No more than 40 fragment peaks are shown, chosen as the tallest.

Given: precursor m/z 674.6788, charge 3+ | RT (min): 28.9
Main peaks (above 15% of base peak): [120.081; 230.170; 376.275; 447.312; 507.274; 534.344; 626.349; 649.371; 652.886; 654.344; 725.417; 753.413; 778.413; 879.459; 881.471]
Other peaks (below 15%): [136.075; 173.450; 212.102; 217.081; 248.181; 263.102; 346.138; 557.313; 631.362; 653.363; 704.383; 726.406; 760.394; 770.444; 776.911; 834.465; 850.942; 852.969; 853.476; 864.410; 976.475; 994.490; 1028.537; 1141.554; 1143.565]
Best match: [TMT6plex]-GYGFVQFDTEDSAK[TMT6plex]
Match confidence: 99%
Mods: a TMT 6/10/11-plex tag on the N-terminus and a TMT 6/10/11-plex tag on K14
Formula: C86[13C]8H138N18[15N]2O29
Calculated mass: 2021.0148 Da
Error: -0.1 ppm
Explained intensity: 82%
Ions assigned:
120.081: imm F
136.075: imm Y
217.081: int DT
230.170: whole tag
263.102: int FD
376.275: y1
447.312: y2
507.274: b3
534.344: y3
626.349: a4
631.362: y4-H2O
649.371: y4
654.344: b4
725.417: a5
753.413: b5
778.413: y5
853.476: a6
879.459: y6
881.471: b6
976.475: y7-H2O
994.490: y7
1028.537: b7
1141.554: y8
1143.565: b8

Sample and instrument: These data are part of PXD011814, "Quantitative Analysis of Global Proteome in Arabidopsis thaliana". The sample was obtained from Arabidopsis thaliana. The sample: material: seedling. Digestion: trypsin. The measurements used Q Exactive as the mass spectrometer and HCD for fragmentation.